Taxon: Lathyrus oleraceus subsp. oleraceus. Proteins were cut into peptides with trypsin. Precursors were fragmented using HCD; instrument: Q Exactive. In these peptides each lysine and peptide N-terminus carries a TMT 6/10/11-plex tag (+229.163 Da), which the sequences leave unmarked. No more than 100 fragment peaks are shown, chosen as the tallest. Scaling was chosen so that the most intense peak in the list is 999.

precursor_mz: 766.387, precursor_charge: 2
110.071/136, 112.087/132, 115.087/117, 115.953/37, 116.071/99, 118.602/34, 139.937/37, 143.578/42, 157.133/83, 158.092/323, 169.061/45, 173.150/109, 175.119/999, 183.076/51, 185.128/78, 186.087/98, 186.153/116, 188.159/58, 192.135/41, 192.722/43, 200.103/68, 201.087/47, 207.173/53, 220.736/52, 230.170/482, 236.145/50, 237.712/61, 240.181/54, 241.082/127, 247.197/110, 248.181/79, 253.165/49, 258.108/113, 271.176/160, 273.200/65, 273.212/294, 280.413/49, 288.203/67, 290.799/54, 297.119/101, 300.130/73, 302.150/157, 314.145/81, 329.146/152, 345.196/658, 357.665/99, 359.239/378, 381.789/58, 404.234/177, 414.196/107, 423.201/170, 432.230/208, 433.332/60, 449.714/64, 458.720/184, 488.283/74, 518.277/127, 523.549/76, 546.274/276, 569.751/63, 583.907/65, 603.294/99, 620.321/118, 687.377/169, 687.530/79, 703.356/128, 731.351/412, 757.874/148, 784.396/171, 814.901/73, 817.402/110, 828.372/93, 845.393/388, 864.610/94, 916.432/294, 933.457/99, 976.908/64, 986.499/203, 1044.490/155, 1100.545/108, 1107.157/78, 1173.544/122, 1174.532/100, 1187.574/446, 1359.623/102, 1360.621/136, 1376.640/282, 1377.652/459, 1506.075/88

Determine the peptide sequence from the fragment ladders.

The precursor's neutral mass is 1530.759 Da, given m/z 766.387 and charge 2+.

The y ions, taken from the C-terminus, build up from water plus a proton (19.018):
y1 175.119: +156.101 = R
y2 288.203: +113.084 = L/I
y3 359.239: +71.036 = A
y4 488.283: +129.044 = E
y6 687.377: +199.094 = possibly A + Q
y(n) 986.499: +299.122 = unidentified residues
y(n) 1100.545: +114.046 = N
y(n) 1187.574: +87.029 = S
Beyond the last y ion, up to the whole peptide (MH+): 344.19 = D with the terminal +229.16

The b series goes from the N-terminus, and its starting value is a proton (1.007):
b1 345.196: +344.189 = D with the terminal +229.16
b2 432.230: +87.034 = S
b3 546.274: +114.044 = N
b4 603.294: +57.020 = G
b5 731.351: +128.057 = Q
b6 845.393: +114.042 = N
b7 916.432: +71.039 = A
b8 1044.490: +128.058 = Q
b9 1173.544: +129.054 = E
What remains between the final b ion and the whole peptide (MH+, less water)? 340.21 = unidentified residues

Match: DSNGQNAQEALR, calculated mass 1530.759 Da. The steps do not tell L from I, so the letters chosen there are not shown by the ladders.

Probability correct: 0.99
Fragment ions:
175.119  y1+
288.203  y2+
359.239  y3+
488.283  y4+
687.377  y6+
986.499  y9+
1100.545  y10+
1187.574  y11+
345.196  b1+
432.230  b2+
546.274  b3+
603.294  b4+
731.351  b5+
845.393  b6+
916.432  b7+
1044.490  b8+
1173.544  b9+
158.092  y1-NH3+
271.176  y2-NH3+
784.396  y7-NH3+
828.372  b6-NH3+
404.234  a2+
518.277  a3+
703.356  a5+
817.402  a6+
757.874  precursor-NH3++
157.133  int AL-CO
183.076  int EA-H2O
185.128  int AL
186.087  int GQ
200.103  int AQ
201.087  int EA
258.108  int QE
300.130  int NGQ
314.145  int QNA
329.146  int AQE
112.087  Imm-R-NH3
230.170  cleaved tag